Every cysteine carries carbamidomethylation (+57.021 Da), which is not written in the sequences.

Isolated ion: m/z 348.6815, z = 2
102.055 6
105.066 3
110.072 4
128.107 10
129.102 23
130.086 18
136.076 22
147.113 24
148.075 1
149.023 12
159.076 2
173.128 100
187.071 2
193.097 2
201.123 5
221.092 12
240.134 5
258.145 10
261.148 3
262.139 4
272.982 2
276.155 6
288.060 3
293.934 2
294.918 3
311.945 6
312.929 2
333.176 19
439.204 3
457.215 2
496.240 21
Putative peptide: TVGYVSA
Conf.: 0.65
Marked peaks: imm. Y at 136.076, y2-H2O at 159.076, a2 at 173.128, internal GY-CO at 193.097, b2 at 201.123, internal GY at 221.092, b3-H2O at 240.134, b3 at 258.145, y3 at 276.155, y5 at 496.240

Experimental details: Sample origin: Rattus norvegicus. Sample details: method: nanoLC-MS/MS, data-dependent acquisition, label-free. The proteins underwent trypsin digestion.